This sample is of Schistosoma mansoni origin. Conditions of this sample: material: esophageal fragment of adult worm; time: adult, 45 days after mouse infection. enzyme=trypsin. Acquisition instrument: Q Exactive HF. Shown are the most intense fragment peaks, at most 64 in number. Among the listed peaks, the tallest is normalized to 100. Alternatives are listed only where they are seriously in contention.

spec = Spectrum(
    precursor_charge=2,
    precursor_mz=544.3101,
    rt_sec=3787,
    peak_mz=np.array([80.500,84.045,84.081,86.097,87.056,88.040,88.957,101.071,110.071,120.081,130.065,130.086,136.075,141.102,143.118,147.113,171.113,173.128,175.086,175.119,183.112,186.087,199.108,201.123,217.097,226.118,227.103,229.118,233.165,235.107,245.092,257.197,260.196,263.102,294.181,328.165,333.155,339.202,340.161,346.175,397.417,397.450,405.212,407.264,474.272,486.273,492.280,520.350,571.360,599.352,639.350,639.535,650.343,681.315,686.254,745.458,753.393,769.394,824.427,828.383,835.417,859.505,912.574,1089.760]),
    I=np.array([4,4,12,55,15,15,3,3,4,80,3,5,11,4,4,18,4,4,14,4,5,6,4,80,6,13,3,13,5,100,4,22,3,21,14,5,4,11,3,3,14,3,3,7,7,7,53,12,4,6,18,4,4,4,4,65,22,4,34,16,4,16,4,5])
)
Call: DLNPQLFLK
Reliability: 99%
Not ruled out: none found
Modified residues: none
Calculated mass: 1086.6073 Da
Mass error: -1.6 ppm
Explained intensity: 49%
Protein match: Subfamily M3A non-peptidase homologue (M03 family) (A0A3Q0KT12)
Location: 812-820
Precursor neutral mass: 1086.606 Da
Interpreted peaks: {"84.045": "imm(Q-NH3)", "84.081": "imm(K-NH3)", "86.097": "imm(L/I)", "87.056": "imm(N)", "88.040": "a1", "101.071": "imm(Q)", "120.081": "imm(F)", "130.086": "y1-NH3", "147.113": "y1", "201.123": "a2", "226.118": "PQ internal", "229.118": "b2", "260.196": "y2", "339.202": "PQL internal", "340.161": "NPQ internal", "407.264": "y3", "486.273": "PQLF internal", "520.350": "y4", "599.352": "PQLFL internal", "745.458": "y6", "859.505": "y7"}
Probable second peptide in the scan: DFANFPTFK [z=2] - b2 263.102, y2 294.181, y4 492.280, y5 639.350, y6 753.393, y7 824.427